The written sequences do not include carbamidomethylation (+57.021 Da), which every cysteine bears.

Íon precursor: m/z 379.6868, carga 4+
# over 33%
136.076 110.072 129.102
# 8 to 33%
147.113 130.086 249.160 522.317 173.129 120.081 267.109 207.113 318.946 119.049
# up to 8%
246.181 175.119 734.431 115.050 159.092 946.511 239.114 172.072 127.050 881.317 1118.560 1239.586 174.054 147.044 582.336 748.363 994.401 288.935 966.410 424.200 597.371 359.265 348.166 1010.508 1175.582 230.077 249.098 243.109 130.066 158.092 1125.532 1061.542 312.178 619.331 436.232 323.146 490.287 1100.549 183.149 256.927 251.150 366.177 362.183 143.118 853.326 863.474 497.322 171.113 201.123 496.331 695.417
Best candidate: YLGGDM[Oxidation]EHTHLVK (0.99)
Mods: oxidation on M6
Elemental formula: C66H102N18O21S
Calculated monoisotopic mass: 1514.7188 Da
Error: -0.4 ppm
Bond coverage: 9 of 12
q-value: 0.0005
Residues whose order the peaks leave open: Y1-L2, T9-H10
Ion assignments: 147.113 y1 +K; 246.181 y2 +V; 359.265 y3 +L; 597.371 y5 +TH; 734.431 y6 +H; 863.474 y7 +E; 1010.508 y8 +M[Oxidation]; 1125.532 y9 +D; 1239.586 y11 +GG; 129.102 y1-18; 130.086 y1-17; 946.511 y8-64; 1061.542 y9-64; 1118.560 y10-64; 1175.582 y11-64; 249.160 a2; 115.050 int GG; 143.118 int LG-28; 171.113 int LG; 230.077 int GGD; 239.114 int HT; 249.098 int EH-18; 251.150 int HL; 267.109 int EH; 110.072 imm(H); 136.076 imm(Y)

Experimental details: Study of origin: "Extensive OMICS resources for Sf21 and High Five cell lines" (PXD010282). Organisms in this study: Spodoptera frugiperda and Trichoplusia ni. Sample conditions: strain: Sf21; material: cells; extract: tryptic peptides, high pH reversed-phase prefractionated; method: MaxQuant Andromeda peak list, HCD FTMS. The protease used was trypsin. Fragment peaks have been charge-reduced to 1+ wherever their charge could be determined.